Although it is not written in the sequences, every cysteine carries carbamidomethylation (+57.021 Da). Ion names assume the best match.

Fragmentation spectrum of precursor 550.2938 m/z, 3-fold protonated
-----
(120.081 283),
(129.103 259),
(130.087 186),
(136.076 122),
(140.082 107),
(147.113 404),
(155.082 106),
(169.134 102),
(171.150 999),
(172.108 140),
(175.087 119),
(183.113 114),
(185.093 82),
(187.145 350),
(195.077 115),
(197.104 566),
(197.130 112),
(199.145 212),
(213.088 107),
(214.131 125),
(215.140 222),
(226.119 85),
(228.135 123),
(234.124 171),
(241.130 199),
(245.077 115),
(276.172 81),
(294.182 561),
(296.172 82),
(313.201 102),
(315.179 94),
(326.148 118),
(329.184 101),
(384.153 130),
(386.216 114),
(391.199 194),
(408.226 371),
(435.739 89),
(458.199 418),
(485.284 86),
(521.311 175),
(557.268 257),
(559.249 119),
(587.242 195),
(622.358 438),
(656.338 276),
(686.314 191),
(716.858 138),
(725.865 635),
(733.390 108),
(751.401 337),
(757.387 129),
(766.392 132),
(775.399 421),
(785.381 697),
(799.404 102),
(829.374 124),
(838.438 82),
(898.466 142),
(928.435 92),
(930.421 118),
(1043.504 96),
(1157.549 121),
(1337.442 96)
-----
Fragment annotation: 147.113 is y1 +K; 294.182 is y2 +F; 408.226 is y3 +N; 521.311 is y4 +L; 622.358 is y5 +T; 751.401 is y6 +E; 725.865 is y12 2+; 775.399 is y13 2+ +V; 199.145 is b2 +VV; 656.338 is b6; 785.381 is b7 +E; 898.466 is b8 +L; 129.103 is y1-H2O; 130.087 is y1-NH3; 276.172 is y2-H2O; 391.199 is y3-NH3; 733.390 is y6-H2O; 716.858 is y12-H2O 2+; 766.392 is y13-H2O 2+; 171.150 is a2; 757.387 is a7; 187.145 is internal-TL-CO; 197.130 is internal-TL-H2O; 214.131 is internal-GR; 215.140 is internal-TL; 228.135 is internal-LN; 245.077 is internal-ED; 313.201 is internal-VGR; 329.184 is internal-TLN; 458.199 is internal-GRED; 120.081 is imm(F)
Top candidate: VVGREDELETLNFK
Estimated probability: 99%
Mods: none; Elemental formula: C72H117N19O25; Calculated monoisotopic mass: 1647.8468 Da; Precursor mass error: +7.7 ppm; Stretches of unproven order: G3-D6

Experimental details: The biological material was derived from Mytilus galloprovincialis. Recorded for this sample: material: digestive gland. Digest: trypsin. MS/MS acquired on LTQ Orbitrap Velos.